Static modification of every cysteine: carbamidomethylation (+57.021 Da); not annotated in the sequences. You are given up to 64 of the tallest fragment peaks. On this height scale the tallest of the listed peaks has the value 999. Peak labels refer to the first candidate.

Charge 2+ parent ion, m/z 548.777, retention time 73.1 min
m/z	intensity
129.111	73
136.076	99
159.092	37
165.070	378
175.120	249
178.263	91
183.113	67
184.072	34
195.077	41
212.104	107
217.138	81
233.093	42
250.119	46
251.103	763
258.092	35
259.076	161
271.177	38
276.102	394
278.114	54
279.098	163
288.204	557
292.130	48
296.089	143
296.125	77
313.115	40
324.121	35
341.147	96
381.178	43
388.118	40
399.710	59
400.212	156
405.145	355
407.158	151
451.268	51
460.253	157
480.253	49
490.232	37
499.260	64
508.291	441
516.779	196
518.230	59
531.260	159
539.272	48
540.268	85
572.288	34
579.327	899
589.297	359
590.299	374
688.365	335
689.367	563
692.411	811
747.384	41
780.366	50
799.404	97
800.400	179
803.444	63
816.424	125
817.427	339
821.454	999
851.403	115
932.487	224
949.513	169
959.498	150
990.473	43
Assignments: 821.45 is y7; 579.33 is y5; 692.41 is y6; 288.20 is y2; 508.29 is y4; 276.10 is b2; 405.15 is b3; 175.12 is y1; 932.49 is y8-17; 516.78 is prec-64^2+; 949.51 is y8; 259.08 is b2-17; 212.10 is b2-64; 136.08 is immonium Y; 341.15 is b3-64; 540.27 is prec-17^2+; 803.44 is y7-18; 518.23 is b4; 451.27 is y3; 292.13 is int. AGY; 388.12 is b3-17; 271.18 is y2-17; 490.23 is a4; 258.09 is b2-18
Best candidate: M(ox)QEIAGYIR
Estimated confidence: confident
Monoisotopic mass: 1095.5383 Da | Intensity explained: 51% | Backbone bonds with an ion: 8 of 8 | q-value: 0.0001 | Source protein: K(+)-insensitive pyrophosphate-energized proton pump (rrpP, Q2KA06) | Residues: 35-43 | Species: Rhizobium etli
Apparently also in the isolation window: DYQVEGDLR/2 at m/z 547.76, with 279.10 is b2; 407.16 is b3; 460.25 is y4; 589.30 is y5; 688.37 is y6; 816.42 is y7

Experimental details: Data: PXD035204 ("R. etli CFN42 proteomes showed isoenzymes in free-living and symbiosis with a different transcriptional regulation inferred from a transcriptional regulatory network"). The sample derives from Rhizobium etli CFN 42. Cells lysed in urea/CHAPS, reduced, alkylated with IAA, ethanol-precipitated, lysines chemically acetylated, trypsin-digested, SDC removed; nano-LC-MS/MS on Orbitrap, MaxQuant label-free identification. Conditions of this sample: strain: CFN42; material: free-living cells; setting: free-living culture; time: 6 h growth; medium: minimal medium with ammonium chloride and succinate. For digestion, trypsin was used. Fragmentation by HCD; spectra measured on LTQ.